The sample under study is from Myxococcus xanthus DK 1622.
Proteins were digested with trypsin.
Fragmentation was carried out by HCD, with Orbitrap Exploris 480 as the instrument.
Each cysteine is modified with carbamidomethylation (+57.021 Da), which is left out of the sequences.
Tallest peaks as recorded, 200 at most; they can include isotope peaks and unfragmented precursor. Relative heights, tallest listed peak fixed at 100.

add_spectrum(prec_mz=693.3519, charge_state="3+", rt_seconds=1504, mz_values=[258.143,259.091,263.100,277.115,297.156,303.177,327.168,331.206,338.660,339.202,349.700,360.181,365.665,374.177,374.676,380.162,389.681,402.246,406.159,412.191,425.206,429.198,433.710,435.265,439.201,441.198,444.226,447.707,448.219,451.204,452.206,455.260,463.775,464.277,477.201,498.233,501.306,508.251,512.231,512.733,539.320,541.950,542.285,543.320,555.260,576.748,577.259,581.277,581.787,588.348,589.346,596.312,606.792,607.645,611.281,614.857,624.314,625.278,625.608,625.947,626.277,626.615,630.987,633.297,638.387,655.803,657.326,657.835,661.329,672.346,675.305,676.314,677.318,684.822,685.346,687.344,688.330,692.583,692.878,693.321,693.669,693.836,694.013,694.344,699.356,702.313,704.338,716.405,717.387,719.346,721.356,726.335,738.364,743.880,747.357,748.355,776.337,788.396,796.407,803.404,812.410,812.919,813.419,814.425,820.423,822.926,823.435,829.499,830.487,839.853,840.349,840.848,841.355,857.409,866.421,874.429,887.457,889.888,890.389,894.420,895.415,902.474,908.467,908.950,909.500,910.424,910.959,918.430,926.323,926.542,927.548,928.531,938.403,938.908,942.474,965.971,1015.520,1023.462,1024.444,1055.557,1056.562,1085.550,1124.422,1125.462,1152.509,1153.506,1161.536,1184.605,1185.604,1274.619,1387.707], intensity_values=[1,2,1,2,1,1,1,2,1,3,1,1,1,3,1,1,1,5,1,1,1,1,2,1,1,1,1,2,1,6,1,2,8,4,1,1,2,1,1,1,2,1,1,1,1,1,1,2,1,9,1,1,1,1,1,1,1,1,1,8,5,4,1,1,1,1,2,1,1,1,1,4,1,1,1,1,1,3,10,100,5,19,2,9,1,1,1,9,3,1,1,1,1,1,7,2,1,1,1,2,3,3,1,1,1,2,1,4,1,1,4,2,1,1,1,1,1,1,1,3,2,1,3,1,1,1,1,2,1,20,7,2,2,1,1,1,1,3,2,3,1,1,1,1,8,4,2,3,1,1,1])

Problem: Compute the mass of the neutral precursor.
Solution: Multiplying (m/z − 1.00728) by 3 gives a neutral mass of 2077.034 Da.

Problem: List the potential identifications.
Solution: GANHAPQAFEEPLQSVAGVR, probability 99%

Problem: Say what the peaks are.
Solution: 258.143 -> int. SVA; 259.091 -> int. EE; 297.156 -> int. APQ; 331.206 -> y3; 338.660 -> b7^2; 339.202 -> int. PLQ; 349.700 -> y7-H2O^2; 365.665 -> b8-NH3^2; 374.177 -> b8^2; 374.676 -> b8^2 M+1; 380.162 -> b4; 402.246 -> y4; 406.159 -> int. FEE; 439.201 -> b9-NH3^2; 444.226 -> int. PQAF; 447.707 -> b9^2; 451.204 -> b5; 452.206 -> b5 M+1; 455.260 -> y9-NH3^2; 463.775 -> y9^2; 464.277 -> y9^2 M+1; 501.306 -> y5; 512.231 -> b10^2; 512.733 -> b10^2 M+1; 576.748 -> b11^2; 588.348 -> y6; 589.346 -> y6 M+1; 625.278 -> b12^2; 676.314 -> b7; 677.318 -> b7 M+1; 687.344 -> parent-H2O^3; 702.313 -> int. PQAFEE; 716.405 -> y7; 747.357 -> b8; 748.355 -> b8 M+1; 829.499 -> y8; 866.421 -> a9; 874.429 -> b17^2; 894.420 -> b9; 909.500 -> y9-NH3; 926.542 -> y9; 927.548 -> y9 M+1; 1023.462 -> b10; 1152.509 -> b11; 1153.506 -> b11 M+1; 1184.605 -> y11; 1185.604 -> y11 M+1

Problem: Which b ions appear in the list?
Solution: b4, b5, b7, b8, b9, b10, b11, b12 and b17.

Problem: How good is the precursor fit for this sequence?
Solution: The computed m/z is 693.3520; the error is therefore -0.1 ppm.